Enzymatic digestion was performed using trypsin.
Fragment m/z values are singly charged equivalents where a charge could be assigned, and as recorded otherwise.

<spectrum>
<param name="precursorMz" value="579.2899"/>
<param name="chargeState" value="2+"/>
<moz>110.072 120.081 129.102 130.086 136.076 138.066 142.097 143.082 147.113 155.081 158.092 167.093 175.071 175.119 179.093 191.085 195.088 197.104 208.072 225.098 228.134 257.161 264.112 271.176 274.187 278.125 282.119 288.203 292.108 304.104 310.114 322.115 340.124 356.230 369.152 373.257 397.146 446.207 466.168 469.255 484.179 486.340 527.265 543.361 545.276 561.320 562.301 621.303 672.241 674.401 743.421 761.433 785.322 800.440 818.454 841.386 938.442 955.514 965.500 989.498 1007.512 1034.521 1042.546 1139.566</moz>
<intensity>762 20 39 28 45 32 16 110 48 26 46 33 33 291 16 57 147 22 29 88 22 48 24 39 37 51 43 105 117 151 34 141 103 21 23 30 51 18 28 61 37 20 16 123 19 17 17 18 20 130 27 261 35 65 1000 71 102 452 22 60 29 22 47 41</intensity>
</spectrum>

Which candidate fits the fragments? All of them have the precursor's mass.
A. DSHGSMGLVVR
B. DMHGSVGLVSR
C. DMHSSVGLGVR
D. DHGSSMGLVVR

Answer: A, DSHGSMGLVVR.

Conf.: confident, 99%
Annotation: y8 at 818.45; H immonium at 110.07; y9 at 955.51; y1 at 175.12; y7 at 761.43; internal HG at 195.09; b3-H2O at 322.12; y6 at 674.40; y5 at 543.36; b3 at 340.12; internal SH at 225.10; y8-H2O at 800.44; y9-H2O^2 at 469.26; b4 at 397.15; y2-NH3 at 257.16; y10 at 1042.55; y1-NH3 at 158.09; internal SHG at 282.12; b5 at 484.18; y2 at 274.19; b8 at 785.32; internal HG-CO at 167.09; a2 at 175.07; y3 at 373.26; b5-H2O at 466.17; y7-H2O at 743.42; a4 at 369.15; internal SH-CO at 197.10; y3-NH3 at 356.23; y4 at 486.34; b7 at 672.24